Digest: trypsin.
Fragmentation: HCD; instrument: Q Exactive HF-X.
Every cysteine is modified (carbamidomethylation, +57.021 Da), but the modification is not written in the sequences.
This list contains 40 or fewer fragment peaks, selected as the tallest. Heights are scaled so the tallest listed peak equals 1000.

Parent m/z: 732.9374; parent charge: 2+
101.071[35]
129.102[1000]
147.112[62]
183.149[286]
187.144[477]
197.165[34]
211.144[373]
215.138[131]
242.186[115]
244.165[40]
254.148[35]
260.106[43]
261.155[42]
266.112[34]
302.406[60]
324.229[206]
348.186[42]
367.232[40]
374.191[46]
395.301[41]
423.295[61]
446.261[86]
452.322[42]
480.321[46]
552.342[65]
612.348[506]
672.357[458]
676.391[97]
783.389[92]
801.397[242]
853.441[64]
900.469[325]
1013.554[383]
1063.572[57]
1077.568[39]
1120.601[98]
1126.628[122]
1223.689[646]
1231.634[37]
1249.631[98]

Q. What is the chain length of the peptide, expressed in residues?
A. Residue count: 13.

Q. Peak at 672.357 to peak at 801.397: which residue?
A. The residue mass of glutamate (E) is 129.043, which matches the gap of 129.040.

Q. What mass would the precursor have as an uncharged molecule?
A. By the relation M = (m/z − 1.00728) × 2, M is 1463.860 Da.

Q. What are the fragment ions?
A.
- 129.102: y1-H2O
- 147.112: y1
- 183.149: PL-CO internal
- 211.144: PL internal
- 242.186: b2
- 324.229: b6-NH3²⁺
- 423.295: PLLV internal
- 446.261: y4
- 452.322: b4
- 552.342: PLLVE internal
- 612.348: y11²⁺
- 672.357: y6
- 676.391: y12²⁺
- 783.389: y7-H2O
- 801.397: y7
- 900.469: y8
- 1013.554: y9
- 1126.628: y10
- 1223.689: y11

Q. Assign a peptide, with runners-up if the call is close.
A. IKPLLVEPEGLEK
How sure: 99%

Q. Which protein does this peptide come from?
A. Alpha-2-macroglobulin (A2M, P01023), residues 900 to 912 (other genes whose proteins hold it: 1).

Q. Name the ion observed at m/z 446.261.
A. At m/z 446.261 the ion is y4, which denotes the last 4 residues (GLEK), charge 1+.